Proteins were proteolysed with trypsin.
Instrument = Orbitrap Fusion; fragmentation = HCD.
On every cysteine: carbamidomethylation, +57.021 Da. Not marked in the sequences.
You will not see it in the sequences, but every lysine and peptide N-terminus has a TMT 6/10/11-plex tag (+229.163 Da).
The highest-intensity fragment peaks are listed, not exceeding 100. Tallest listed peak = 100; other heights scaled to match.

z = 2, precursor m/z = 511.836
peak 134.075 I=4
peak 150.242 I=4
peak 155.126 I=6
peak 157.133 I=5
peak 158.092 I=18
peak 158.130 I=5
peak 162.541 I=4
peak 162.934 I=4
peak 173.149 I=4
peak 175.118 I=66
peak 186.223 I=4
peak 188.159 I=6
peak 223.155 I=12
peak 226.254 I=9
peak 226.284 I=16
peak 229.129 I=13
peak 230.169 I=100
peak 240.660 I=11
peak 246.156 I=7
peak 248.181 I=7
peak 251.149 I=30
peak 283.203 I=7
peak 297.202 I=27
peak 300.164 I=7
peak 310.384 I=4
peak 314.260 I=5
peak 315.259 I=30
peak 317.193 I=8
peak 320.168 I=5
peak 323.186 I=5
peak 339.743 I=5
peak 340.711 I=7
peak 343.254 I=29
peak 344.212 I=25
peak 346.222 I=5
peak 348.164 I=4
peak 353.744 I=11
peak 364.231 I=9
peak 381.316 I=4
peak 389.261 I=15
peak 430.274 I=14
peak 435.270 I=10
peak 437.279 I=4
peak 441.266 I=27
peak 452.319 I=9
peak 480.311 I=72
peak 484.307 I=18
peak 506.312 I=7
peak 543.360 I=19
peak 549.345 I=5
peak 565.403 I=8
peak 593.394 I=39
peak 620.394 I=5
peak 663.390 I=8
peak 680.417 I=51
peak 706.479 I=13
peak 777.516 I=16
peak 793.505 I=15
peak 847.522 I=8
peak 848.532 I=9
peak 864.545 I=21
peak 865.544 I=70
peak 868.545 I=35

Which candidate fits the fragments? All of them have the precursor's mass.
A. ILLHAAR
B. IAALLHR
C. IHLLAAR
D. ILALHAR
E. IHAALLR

Selected: C, IHLLAAR. Ion types: b and y; matched: 10 for A, 4 for B, 14 for C, 7 for D and 6 for E.

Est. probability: 99%
Labelled peaks: 230.169 whole tag | 480.311 b2+ | 175.118 y1+ | 680.417 y6+ | 593.394 b3+ | 315.259 a1+ | 251.149 int(HL) | 343.254 b1+ | 543.360 y5+ | 158.092 y1-NH3+ | 777.516 b5+ | 389.261 b5++ | 430.274 y4+ | 706.479 b4+ | 229.129 y2-NH3+ | 223.155 int(HL-CO) | 353.744 b4++ | 435.270 int(HLLA) | 452.319 a2+ | 364.231 int(HLL) | 317.193 y3+ | 565.403 a3+ | 663.390 y6-NH3+ | 300.164 y3-NH3+ | 340.711 y6++ | 246.156 y2+